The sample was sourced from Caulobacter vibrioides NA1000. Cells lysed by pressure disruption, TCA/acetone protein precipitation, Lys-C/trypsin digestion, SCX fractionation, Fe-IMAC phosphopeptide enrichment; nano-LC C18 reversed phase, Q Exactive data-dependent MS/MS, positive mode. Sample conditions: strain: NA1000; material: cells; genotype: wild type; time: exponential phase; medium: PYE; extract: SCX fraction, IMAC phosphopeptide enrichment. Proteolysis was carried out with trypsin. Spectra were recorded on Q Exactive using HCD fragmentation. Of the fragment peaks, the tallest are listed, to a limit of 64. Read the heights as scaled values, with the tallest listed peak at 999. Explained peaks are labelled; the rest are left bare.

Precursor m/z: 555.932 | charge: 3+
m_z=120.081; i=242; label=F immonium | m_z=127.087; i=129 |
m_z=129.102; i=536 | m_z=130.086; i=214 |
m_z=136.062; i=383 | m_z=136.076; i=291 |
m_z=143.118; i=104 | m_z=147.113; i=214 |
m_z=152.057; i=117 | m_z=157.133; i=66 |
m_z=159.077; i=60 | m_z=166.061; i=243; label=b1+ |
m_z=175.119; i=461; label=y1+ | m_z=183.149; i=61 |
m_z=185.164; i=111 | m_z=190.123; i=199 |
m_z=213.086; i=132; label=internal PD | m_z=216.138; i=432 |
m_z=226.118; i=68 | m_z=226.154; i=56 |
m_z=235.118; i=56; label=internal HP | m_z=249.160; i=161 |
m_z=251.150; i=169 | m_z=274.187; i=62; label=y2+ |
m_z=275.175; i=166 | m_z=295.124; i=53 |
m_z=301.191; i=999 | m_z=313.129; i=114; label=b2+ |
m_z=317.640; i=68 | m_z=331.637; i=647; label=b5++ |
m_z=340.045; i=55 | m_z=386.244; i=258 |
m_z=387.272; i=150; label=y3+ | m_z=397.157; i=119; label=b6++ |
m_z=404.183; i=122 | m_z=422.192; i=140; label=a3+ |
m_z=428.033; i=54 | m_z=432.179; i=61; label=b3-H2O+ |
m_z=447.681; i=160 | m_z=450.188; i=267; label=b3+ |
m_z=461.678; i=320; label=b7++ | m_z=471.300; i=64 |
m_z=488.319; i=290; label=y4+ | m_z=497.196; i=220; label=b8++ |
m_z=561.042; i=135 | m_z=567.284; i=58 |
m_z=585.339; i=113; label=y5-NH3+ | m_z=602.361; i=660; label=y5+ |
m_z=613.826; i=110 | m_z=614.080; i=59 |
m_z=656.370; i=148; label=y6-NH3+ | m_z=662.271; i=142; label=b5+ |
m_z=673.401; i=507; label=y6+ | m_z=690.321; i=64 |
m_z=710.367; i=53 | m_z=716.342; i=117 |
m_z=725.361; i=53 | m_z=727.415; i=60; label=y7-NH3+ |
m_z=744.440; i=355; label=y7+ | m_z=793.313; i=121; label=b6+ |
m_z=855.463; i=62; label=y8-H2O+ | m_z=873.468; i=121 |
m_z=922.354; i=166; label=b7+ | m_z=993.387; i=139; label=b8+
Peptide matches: {"[+27.9949]-HFHPDMEAANTLVR": "85%"}
Modified residues: formylation on the N-terminus
Chemical formula: C72H108N22O22S
Monoisotopic mass: 1664.7729 Da
Share of listed intensity explained: 49%
Cleavages seen: 12 of 13
Protein's organism: Caulobacter vibrioides
Stretches of unproven order: P4-D5